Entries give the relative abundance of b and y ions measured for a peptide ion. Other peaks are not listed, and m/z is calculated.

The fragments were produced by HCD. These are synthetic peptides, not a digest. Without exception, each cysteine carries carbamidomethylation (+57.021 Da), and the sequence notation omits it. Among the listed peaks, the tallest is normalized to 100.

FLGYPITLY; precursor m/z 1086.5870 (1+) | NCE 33
[
pk 182.081 6.0 "y1"
pk 261.160 49.0 "b2"
pk 295.165 8.0 "y2"
pk 318.181 73.0 "b3"
pk 396.213 22.0 "y3"
pk 481.245 16.0 "b4"
pk 509.297 3.0 "y4"
pk 578.297 13.0 "b5"
pk 606.350 100.0 "y5"
pk 691.381 8.0 "b6"
pk 769.413 6.0 "y6"
pk 792.429 7.0 "b7"
pk 905.513 2.0 "b8"
]

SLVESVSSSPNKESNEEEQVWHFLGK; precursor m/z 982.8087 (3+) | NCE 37
[
pk 147.113 5.0 "y1"
pk 159.113 7.0 "y3(2+)"
pk 201.123 100.0 "b2"
pk 204.134 21.0 "y2"
pk 300.192 24.0 "b3"
pk 317.218 17.0 "y3"
pk 429.234 7.0 "b4"
pk 464.287 35.0 "y4"
pk 516.266 3.0 "b5"
pk 601.346 35.0 "y5"
pk 787.425 22.0 "y6"
pk 866.402 2.0 "y14(2+)"
pk 930.450 3.0 "y15(2+)"
pk 1014.552 4.0 "y8"
pk 1035.998 8.0 "y17(2+)"
pk 1079.514 3.0 "y18(2+)"
pk 1123.030 2.0 "y19(2+)"
pk 1143.595 7.0 "y9"
pk 1166.546 5.0 "y20(2+)"
pk 1216.080 2.0 "y21(2+)"
pk 1259.596 3.0 "y22(2+)"
pk 1272.637 4.0 "y10"
pk 1315.604 2.0 "b23(2+)"
pk 1324.117 2.0 "y23(2+)"
pk 1401.680 2.0 "y11"
pk 1515.723 3.0 "y12"
pk 1602.755 6.0 "y13"
pk 1731.797 5.0 "y14"
]

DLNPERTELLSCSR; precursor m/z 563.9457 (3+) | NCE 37
[
pk 175.119 15.0 "y1"
pk 229.118 18.0 "b2"
pk 255.110 1.0 "y4(2+)"
pk 262.151 4.0 "y2"
pk 343.161 3.0 "b3"
pk 422.182 6.0 "y3"
pk 509.214 27.0 "y4"
pk 561.290 10.0 "y9(2+)"
pk 622.298 13.0 "y5"
pk 625.812 4.0 "y10(2+)"
pk 674.338 100.0 "y11(2+)"
pk 731.359 46.0 "y12(2+)"
pk 735.382 9.0 "y6"
pk 864.424 3.0 "y7"
pk 955.448 5.0 "b8"
pk 965.472 6.0 "y8"
pk 1068.532 2.0 "b9"
]

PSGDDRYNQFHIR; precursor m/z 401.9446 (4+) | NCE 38
[
pk 175.119 100.0 "y1"
pk 185.092 19.0 "b2"
pk 213.135 26.0 "y3(2+)"
pk 242.114 2.0 "b3"
pk 286.669 3.0 "y4(2+)"
pk 288.203 66.0 "y2"
pk 314.638 4.0 "b6(2+)"
pk 357.140 9.0 "b4"
pk 396.170 10.0 "b7(2+)"
pk 425.262 99.0 "y3"
pk 453.191 2.0 "b8(2+)"
pk 567.302 11.0 "y8(2+)"
pk 572.330 41.0 "y4"
pk 624.815 30.0 "y9(2+)"
pk 682.329 11.0 "y10(2+)"
pk 700.389 10.0 "y5"
pk 710.839 13.0 "y11(2+)"
pk 814.432 10.0 "y6"
pk 977.495 8.0 "y7"
]

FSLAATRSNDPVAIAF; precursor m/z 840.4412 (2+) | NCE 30
[
pk 166.086 33.0 "y1"
pk 235.108 13.0 "b2"
pk 237.123 55.0 "y2"
pk 348.192 11.0 "b3"
pk 350.207 6.0 "y3"
pk 419.229 12.0 "b4"
pk 490.266 6.0 "b5"
pk 532.262 29.0 "b10(2+)"
pk 580.788 58.0 "b11(2+)"
pk 630.323 44.0 "b12(2+)"
pk 631.330 8.0 "y12(2+)"
pk 665.841 61.0 "b13(2+)"
pk 666.849 15.0 "y13(2+)"
pk 722.383 6.0 "b14(2+)"
pk 747.415 11.0 "b7"
pk 757.902 3.0 "b15(2+)"
pk 834.447 3.0 "b8"
pk 948.490 10.0 "b9"
pk 1063.517 100.0 "b10"
pk 1160.569 3.0 "b11"
pk 1190.616 5.0 "y11"
pk 1259.638 24.0 "b12"
pk 1261.654 10.0 "y12"
pk 1330.675 82.0 "b13"
pk 1332.691 19.0 "y13"
pk 1443.759 9.0 "b14"
pk 1445.775 3.0 "y14"
]

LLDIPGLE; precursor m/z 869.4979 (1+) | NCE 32
[
pk 148.060 3.0 "y1"
pk 227.175 6.0 "b2"
pk 261.145 9.0 "y2"
pk 318.166 4.0 "y3"
pk 342.202 44.0 "b3"
pk 415.219 100.0 "y4"
pk 455.286 2.0 "b4"
pk 528.303 4.0 "y5"
pk 609.361 4.0 "b6"
]